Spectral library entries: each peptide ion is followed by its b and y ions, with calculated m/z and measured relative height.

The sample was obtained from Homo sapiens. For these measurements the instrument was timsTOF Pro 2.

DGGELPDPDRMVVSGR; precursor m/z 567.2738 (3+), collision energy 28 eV
<peaks>
moz 359.120; relInt 8; annotation b4,
moz 402.729; relInt 27; annotation y7(2+),
moz 472.204; relInt 23; annotation b5,
moz 508.769; relInt 36; annotation y9(2+),
moz 517.309; relInt 12; annotation y5,
moz 526.736; relInt 23; annotation b10(2+),
moz 566.282; relInt 44; annotation y10(2+),
moz 614.809; relInt 100; annotation y11(2+),
moz 641.790; relInt 26; annotation b12(2+),
moz 671.351; relInt 39; annotation y12(2+),
moz 684.284; relInt 14; annotation b7,
moz 735.872; relInt 24; annotation y13(2+),
moz 764.383; relInt 32; annotation y14(2+),
moz 804.451; relInt 21; annotation y7
</peaks>

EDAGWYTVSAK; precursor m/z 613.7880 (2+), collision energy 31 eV
<peaks>
moz 245.077; relInt 16; annotation b2,
moz 305.182; relInt 32; annotation y3,
moz 316.114; relInt 13; annotation b3,
moz 373.135; relInt 17; annotation b4,
moz 404.250; relInt 19; annotation y4,
moz 505.298; relInt 64; annotation y5,
moz 559.215; relInt 13; annotation b5,
moz 668.361; relInt 100; annotation y6,
moz 823.326; relInt 6; annotation b7,
moz 854.441; relInt 30; annotation y7,
moz 911.462; relInt 36; annotation y8,
moz 922.394; relInt 8; annotation b8,
moz 982.499; relInt 11; annotation y9,
moz 1009.426; relInt 10; annotation b9,
moz 1097.526; relInt 2; annotation y10
</peaks>

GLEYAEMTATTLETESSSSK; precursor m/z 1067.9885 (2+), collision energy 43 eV
<peaks>
moz 300.155; relInt 34; annotation b3,
moz 408.209; relInt 43; annotation y4,
moz 463.219; relInt 57; annotation b4,
moz 495.241; relInt 44; annotation y5,
moz 534.256; relInt 33; annotation b5,
moz 624.284; relInt 64; annotation y6,
moz 663.298; relInt 18; annotation b6,
moz 725.331; relInt 28; annotation y7,
moz 794.339; relInt 85; annotation b7,
moz 854.374; relInt 91; annotation y8,
moz 895.387; relInt 37; annotation b8,
moz 966.424; relInt 20; annotation b9,
moz 967.458; relInt 13; annotation y9,
moz 1067.471; relInt 82; annotation b10,
moz 1068.505; relInt 100; annotation y10,
moz 1168.519; relInt 24; annotation b11,
moz 1169.553; relInt 31; annotation y11,
moz 1240.590; relInt 22; annotation y12,
moz 1281.603; relInt 8; annotation b12,
moz 1341.638; relInt 18; annotation y13,
moz 1410.646; relInt 9; annotation b13,
moz 1601.721; relInt 8; annotation y15
</peaks>

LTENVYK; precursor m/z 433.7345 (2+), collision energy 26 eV
<peaks>
moz 215.139; relInt 14; annotation b2,
moz 310.176; relInt 45; annotation y2,
moz 409.245; relInt 47; annotation y3,
moz 458.225; relInt 19; annotation b4,
moz 523.287; relInt 61; annotation y4,
moz 557.293; relInt 29; annotation b5,
moz 652.330; relInt 45; annotation y5,
moz 720.356; relInt 21; annotation b6,
moz 753.378; relInt 100; annotation y6
</peaks>

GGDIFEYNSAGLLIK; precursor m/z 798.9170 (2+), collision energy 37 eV
<peaks>
moz 343.161; relInt 68; annotation b4,
moz 373.281; relInt 100; annotation y3,
moz 490.230; relInt 80; annotation b5,
moz 543.386; relInt 70; annotation y5,
moz 614.424; relInt 38; annotation y6,
moz 619.272; relInt 91; annotation b6,
moz 701.456; relInt 15; annotation y7,
moz 782.336; relInt 54; annotation b7,
moz 815.499; relInt 51; annotation y8,
moz 978.562; relInt 70; annotation y9,
moz 1107.604; relInt 92; annotation y10,
moz 1224.553; relInt 18; annotation b12,
moz 1254.673; relInt 55; annotation y11
</peaks>

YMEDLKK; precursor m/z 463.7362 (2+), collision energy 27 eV
<peaks>
moz 275.208; relInt 11; annotation y2,
moz 295.111; relInt 14; annotation b2,
moz 388.292; relInt 11; annotation y3,
moz 424.154; relInt 10; annotation b3,
moz 503.319; relInt 24; annotation y4,
moz 539.181; relInt 13; annotation b4,
moz 632.361; relInt 100; annotation y5,
moz 652.265; relInt 4; annotation b5,
moz 763.402; relInt 88; annotation y6,
moz 780.360; relInt 5; annotation b6
</peaks>

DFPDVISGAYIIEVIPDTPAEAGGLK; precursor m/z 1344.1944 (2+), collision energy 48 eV
<peaks>
moz 574.251; relInt 100; annotation b5,
moz 574.320; relInt 47; annotation y6,
moz 687.335; relInt 52; annotation b6,
moz 742.409; relInt 34; annotation y8,
moz 774.367; relInt 69; annotation b7,
moz 843.457; relInt 74; annotation y9,
moz 902.425; relInt 15; annotation b9,
moz 958.484; relInt 44; annotation y10,
moz 1055.537; relInt 60; annotation y11,
moz 1065.489; relInt 56; annotation b10,
moz 1168.621; relInt 12; annotation y12,
moz 1178.573; relInt 35; annotation b11,
moz 1267.689; relInt 30; annotation y13,
moz 1291.657; relInt 45; annotation b12,
moz 1396.732; relInt 29; annotation y14,
moz 1420.699; relInt 44; annotation b13,
moz 1509.816; relInt 91; annotation y15,
moz 1519.768; relInt 52; annotation b14,
moz 1622.900; relInt 12; annotation y16,
moz 1632.852; relInt 51; annotation b15
</peaks>

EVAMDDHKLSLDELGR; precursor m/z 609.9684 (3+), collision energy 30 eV
<peaks>
moz 229.118; relInt 19; annotation b2,
moz 300.155; relInt 26; annotation b3,
moz 345.224; relInt 7; annotation y3,
moz 431.196; relInt 10; annotation b4,
moz 474.267; relInt 19; annotation y4,
moz 520.247; relInt 18; annotation b9(2+),
moz 563.763; relInt 23; annotation b10(2+),
moz 584.328; relInt 43; annotation y10(2+),
moz 589.294; relInt 16; annotation y5,
moz 641.841; relInt 28; annotation y11(2+),
moz 661.250; relInt 13; annotation b6,
moz 677.819; relInt 28; annotation b12(2+),
moz 699.355; relInt 38; annotation y12(2+),
moz 702.378; relInt 13; annotation y6,
moz 742.340; relInt 14; annotation b13(2+),
moz 764.875; relInt 63; annotation y13(2+),
moz 789.410; relInt 33; annotation y7,
moz 798.309; relInt 13; annotation b7,
moz 800.393; relInt 100; annotation y14(2+),
moz 849.928; relInt 32; annotation y15(2+),
moz 902.494; relInt 15; annotation y8,
moz 1030.589; relInt 25; annotation y9,
moz 1126.520; relInt 8; annotation b10,
moz 1167.648; relInt 11; annotation y10
</peaks>

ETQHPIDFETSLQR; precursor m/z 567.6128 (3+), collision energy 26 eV
<peaks>
moz 416.262; relInt 34; annotation y3,
moz 484.727; relInt 21; annotation b8(2+),
moz 496.215; relInt 33; annotation b4,
moz 503.294; relInt 40; annotation y4,
moz 549.249; relInt 32; annotation b9(2+),
moz 599.772; relInt 11; annotation b10(2+),
moz 603.312; relInt 22; annotation y10(2+),
moz 604.341; relInt 100; annotation y5,
moz 671.841; relInt 50; annotation y11(2+),
moz 706.352; relInt 22; annotation b6,
moz 733.384; relInt 20; annotation y6,
moz 786.394; relInt 19; annotation y13(2+),
moz 821.379; relInt 25; annotation b7,
moz 880.452; relInt 29; annotation y7,
moz 968.447; relInt 27; annotation b8,
moz 995.479; relInt 26; annotation y8,
moz 1097.490; relInt 28; annotation b9
</peaks>

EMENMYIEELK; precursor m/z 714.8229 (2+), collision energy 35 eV
<peaks>
moz 261.090; relInt 36; annotation b2,
moz 389.239; relInt 41; annotation y3,
moz 390.133; relInt 29; annotation b3,
moz 518.282; relInt 77; annotation y4,
moz 631.366; relInt 100; annotation y5,
moz 635.216; relInt 30; annotation b5,
moz 794.429; relInt 70; annotation y6,
moz 798.280; relInt 46; annotation b6,
moz 925.470; relInt 72; annotation y7,
moz 1039.513; relInt 63; annotation y8,
moz 1040.406; relInt 23; annotation b8,
moz 1168.555; relInt 27; annotation y9
</peaks>